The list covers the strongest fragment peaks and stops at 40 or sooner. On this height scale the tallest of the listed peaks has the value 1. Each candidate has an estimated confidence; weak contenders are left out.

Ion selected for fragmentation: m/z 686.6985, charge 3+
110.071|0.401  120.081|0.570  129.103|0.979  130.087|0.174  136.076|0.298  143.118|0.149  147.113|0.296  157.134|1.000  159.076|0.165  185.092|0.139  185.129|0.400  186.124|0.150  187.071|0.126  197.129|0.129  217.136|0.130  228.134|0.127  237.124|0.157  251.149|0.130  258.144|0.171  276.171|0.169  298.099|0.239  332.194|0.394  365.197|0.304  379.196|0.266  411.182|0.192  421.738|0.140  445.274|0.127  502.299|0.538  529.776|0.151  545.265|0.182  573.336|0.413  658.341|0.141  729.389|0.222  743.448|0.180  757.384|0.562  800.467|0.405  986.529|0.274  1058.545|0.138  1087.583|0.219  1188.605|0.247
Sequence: ALFKC(cam)HITTGEGGLAGLGQK
Probability correct: 0.99
Mods: carbamidomethylation on C5
Molecular formula: C90H148N26O27S
Calculated monoisotopic mass: 2057.0728 Da
Precursor neutral mass: 2057.074 Da
Residues whose order the peaks leave open: A1-L2, K4-H6, G10-E11, G13-L14, L17-Q19
Peak annotations:
H immonium: 110.07
F immonium: 120.08
y1-H2O: 129.10
y1-NH3: 130.09
y1: 147.11
a2: 157.13
internal TG: 159.08
b2: 185.13
internal GE: 187.07
internal GGL: 228.13
internal HI: 251.15
y2-NH3: 258.14
internal FK: 276.17
internal C(cam)H: 298.10
b3: 332.19
b6++: 379.20
internal C(cam)HI: 411.18
y4: 445.27
y5: 502.30
y6: 573.34
a6: 729.39
y8: 743.45
b6: 757.38
y9: 800.47
y11: 986.53
y12: 1087.58
y13: 1188.61

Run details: Experimental condition: run type: standard. Fragmented using HCD. Material: synthetic peptides.